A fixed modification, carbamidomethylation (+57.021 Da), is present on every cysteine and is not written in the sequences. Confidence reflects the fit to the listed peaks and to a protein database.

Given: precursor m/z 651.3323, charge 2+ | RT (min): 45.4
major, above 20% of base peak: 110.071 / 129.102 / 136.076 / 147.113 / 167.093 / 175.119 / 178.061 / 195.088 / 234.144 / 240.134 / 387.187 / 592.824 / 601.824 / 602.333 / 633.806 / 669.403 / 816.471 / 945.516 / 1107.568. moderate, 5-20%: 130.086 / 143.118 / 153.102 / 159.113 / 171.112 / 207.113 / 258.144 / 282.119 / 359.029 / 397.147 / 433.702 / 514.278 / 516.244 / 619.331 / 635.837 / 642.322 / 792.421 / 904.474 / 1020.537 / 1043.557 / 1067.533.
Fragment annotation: 110.071 H immonium | 129.102 y1-H2O+ | 130.086 y1-NH3+ | 147.113 y1+ | 167.093 a2+ | 195.088 b2+ | 234.144 y2+ | 282.119 b3+ | 387.187 internal SDIA | 397.147 b4+ | 619.331 precursor-CH4SO++ | 642.322 precursor-H2O++ | 792.421 y7+ | 1020.537 y9+ | 1107.568 y10+
Candidate: GHSDIANM[Oxidation]LISK - firm, 99%
Modifications: oxidation on M8 | Formula: C54H92N16O19S | Monoisotopic mass: 1300.6445 Da | Share of listed intensity explained: 41% | From protein: Uncharacterized protein (AXG93_773s1480, A0A176W9T6) | Protein's organism: Marchantia polymorpha | Observed mass: 1300.650 Da | Order not fixed by the main ion series: G1-H2, A6-I10

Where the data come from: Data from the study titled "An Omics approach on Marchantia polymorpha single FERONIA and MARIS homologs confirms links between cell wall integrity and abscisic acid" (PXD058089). The sample comes from Marchantia polymorpha. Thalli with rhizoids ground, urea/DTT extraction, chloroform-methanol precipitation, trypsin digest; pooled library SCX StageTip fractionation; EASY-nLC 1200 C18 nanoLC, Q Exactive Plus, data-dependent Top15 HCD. Conditions of this sample: run type: fraction series; material: thallus with rhizoids; pooled conditions: Tak-1, Tak-2, Mpfer-1, Mpmri-1; extract: strong cation exchange fractionation; fraction: SCX fraction 8. The digesting enzyme was trypsin. Peptides were fragmented with HCD and the spectra were recorded on Q Exactive Plus.